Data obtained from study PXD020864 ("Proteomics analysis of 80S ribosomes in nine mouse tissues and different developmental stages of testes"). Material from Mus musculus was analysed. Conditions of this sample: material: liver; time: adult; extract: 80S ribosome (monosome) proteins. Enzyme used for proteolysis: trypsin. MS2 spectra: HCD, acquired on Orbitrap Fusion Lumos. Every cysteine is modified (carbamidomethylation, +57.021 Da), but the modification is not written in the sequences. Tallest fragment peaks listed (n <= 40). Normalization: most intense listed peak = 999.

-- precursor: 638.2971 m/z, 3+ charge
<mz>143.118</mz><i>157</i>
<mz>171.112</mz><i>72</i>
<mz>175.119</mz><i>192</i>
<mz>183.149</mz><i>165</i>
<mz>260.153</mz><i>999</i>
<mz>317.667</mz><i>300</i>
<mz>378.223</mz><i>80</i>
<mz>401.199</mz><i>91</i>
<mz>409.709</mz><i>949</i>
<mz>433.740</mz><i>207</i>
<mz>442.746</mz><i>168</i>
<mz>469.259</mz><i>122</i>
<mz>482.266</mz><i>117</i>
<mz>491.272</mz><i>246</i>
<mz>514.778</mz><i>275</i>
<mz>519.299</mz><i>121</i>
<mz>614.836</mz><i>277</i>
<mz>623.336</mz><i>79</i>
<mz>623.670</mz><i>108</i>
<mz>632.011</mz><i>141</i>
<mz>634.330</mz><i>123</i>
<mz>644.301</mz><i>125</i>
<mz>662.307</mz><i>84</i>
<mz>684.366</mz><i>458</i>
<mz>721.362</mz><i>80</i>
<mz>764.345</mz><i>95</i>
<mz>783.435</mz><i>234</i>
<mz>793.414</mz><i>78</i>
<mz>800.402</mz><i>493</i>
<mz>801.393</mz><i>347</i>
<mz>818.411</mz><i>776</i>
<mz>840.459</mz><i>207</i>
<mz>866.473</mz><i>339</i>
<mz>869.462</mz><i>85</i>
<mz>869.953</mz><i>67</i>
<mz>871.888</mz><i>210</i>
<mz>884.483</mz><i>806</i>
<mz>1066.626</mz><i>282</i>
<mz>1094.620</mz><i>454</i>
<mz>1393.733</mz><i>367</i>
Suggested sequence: AVSQDQAGHEDWEVVSR (prob. 0.60)
Precursor neutral mass: 1911.869 Da
Explained peaks: {"143.118": "a2", "171.112": "b2", "175.119": "y1", "764.345": "y13^2", "871.888": "y15^2"}
Probably co-isolated: IGRIEDVTPIPSDSTRR (3+), giving y4 519.299, y5 634.330, b6 684.366, y6 721.362, b7 783.435, y7 818.411, b8 884.483, b10 1094.620, b13 1393.733